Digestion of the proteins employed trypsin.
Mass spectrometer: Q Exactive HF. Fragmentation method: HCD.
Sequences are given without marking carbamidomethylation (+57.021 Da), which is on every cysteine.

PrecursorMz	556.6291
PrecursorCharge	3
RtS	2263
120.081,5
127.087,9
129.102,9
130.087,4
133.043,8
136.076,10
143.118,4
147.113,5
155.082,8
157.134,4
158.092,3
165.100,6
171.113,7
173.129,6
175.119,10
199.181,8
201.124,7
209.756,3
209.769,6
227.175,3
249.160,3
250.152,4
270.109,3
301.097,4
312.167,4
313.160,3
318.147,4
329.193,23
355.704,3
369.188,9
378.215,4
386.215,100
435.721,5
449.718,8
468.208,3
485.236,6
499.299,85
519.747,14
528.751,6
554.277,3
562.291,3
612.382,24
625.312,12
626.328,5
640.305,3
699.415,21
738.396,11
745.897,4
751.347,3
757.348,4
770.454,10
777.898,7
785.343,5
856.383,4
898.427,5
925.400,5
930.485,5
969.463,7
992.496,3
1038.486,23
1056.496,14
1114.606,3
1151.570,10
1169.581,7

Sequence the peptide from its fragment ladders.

Precursor at m/z 556.6291 and 3+, hence neutral mass 1666.865 Da.

y series | from C-terminus | start H2O + H+ (19.018):
y1 175.119: +156.101 = R
y3 329.193: +154.074 = a gap that fits G + P (order open)
y4 386.215: +57.022 = G
y5 499.299: +113.084 = L/I
y6 612.382: +113.083 = L/I
y7 699.415: +87.033 = S
y8 770.454: +71.039 = A
y9 930.485: +160.031 = C(+57.02)
y11 1114.606: +184.121 = a gap that fits A + L/I (order open)
Whole peptide (MH+) minus the last y ion: 553.27 = a gap (residues unknown)

In the b series, reading runs from the N-terminus and begins at a proton (1.007):
b2 171.113: +170.106 = a gap that fits A + V, or G + L/I (order open)
b3 318.147: +147.034 = M(+15.99)
b5 554.277: +236.130 = a gap that fits H + V (order open)
b6 625.312: +71.035 = A
b7 738.396: +113.084 = L/I
b8 898.427: +160.031 = C(+57.02)
b9 969.463: +71.036 = A
b10 1056.496: +87.033 = S
b11 1169.581: +113.085 = L/I

These steps get as far as {170.106}M[Oxidation]{236.130}ALCASLLG{154.074}R, leaving the gaps open. L is written for L/I.

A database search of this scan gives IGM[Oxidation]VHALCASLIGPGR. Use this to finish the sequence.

170.106 Da is IG, whose residues add up to 170.106.
236.130 Da is VH, whose residues add up to 236.127.
154.074 Da is PG, whose residues add up to 154.074.
Calculated mass 1666.865 Da; observed 1666.865 Da.

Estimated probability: 0.99
What each peak is: 175.119 -> y1 | 329.193 -> y3 | 165.100 -> y3^2 | 386.215 -> y4 | 499.299 -> y5 | 250.152 -> y5^2 | 612.382 -> y6 | 699.415 -> y7 | 770.454 -> y8 | 930.485 -> y9 | 1114.606 -> y11 | 777.898 -> y15^2 | 171.113 -> b2 | 318.147 -> b3 | 554.277 -> b5 | 625.312 -> b6 | 313.160 -> b6^2 | 738.396 -> b7 | 898.427 -> b8 | 449.718 -> b8^2 | 969.463 -> b9 | 485.236 -> b9^2 | 1056.496 -> b10 | 528.751 -> b10^2 | 1169.581 -> b11 | 158.092 -> y1-NH3 | 312.167 -> y3-NH3 | 369.188 -> y4-NH3 | 745.897 -> y15-CH4SO^2 | 992.496 -> b10-CH4SO | 1038.486 -> b10-H2O | 519.747 -> b10-H2O^2 | 1151.570 -> b11-H2O | 143.118 -> a2 | 127.087 -> int(GP-CO) | 155.082 -> int(GP) | 173.129 -> int(SL-CO) | 199.181 -> int(LI-CO) | 201.124 -> int(SL) | 227.175 -> int(LI) | 133.043 -> imm C(cam)